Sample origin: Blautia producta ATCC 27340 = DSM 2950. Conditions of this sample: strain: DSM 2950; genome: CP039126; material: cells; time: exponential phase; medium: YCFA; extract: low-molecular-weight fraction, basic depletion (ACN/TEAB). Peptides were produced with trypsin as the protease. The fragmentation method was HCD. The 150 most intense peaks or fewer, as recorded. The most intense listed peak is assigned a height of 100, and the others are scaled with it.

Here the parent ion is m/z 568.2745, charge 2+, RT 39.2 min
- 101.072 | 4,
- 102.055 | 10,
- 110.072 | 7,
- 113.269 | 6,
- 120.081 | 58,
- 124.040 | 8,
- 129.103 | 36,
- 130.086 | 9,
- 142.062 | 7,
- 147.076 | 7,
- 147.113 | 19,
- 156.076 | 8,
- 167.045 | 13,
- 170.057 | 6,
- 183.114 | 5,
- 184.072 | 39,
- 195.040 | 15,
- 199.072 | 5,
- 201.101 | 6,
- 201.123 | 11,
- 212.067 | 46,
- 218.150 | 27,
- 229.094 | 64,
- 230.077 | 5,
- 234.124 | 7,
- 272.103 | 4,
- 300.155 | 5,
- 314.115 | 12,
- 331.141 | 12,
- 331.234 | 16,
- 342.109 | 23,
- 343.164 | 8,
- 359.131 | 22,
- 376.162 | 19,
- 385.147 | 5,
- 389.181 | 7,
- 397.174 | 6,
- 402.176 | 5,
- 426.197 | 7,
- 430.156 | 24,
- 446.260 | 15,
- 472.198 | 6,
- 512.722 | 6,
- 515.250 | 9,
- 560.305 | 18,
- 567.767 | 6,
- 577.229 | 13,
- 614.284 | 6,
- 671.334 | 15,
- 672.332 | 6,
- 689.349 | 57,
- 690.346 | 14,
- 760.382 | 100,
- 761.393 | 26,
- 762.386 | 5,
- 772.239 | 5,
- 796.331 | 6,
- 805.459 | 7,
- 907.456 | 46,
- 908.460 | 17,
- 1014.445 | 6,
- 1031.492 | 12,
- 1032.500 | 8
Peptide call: NNFAENDIAK (firm)
Modified residues: none | Monoisotopic mass: 1134.5306 Da | Taxon: Blautia producta
Fragment annotation:
760.382 → y7
229.094 → b2
120.081 → immonium F
689.349 → y6
907.456 → y8
212.067 → b2-17
129.103 → y1-18
218.150 → y2
761.393 → y7 13C
430.156 → int. AEND
359.131 → b3-17
147.113 → y1
376.162 → b3
560.305 → y5
908.460 → y8 13C
331.234 → y3
446.260 → y4
671.334 → y6-18
690.346 → y6 13C
201.123 → y2-17
102.055 → immonium E
130.086 → y1-17
343.164 → int. NDI
201.101 → a2
672.332 → y6-18 13C
230.077 → int. ND
300.155 → int. DIA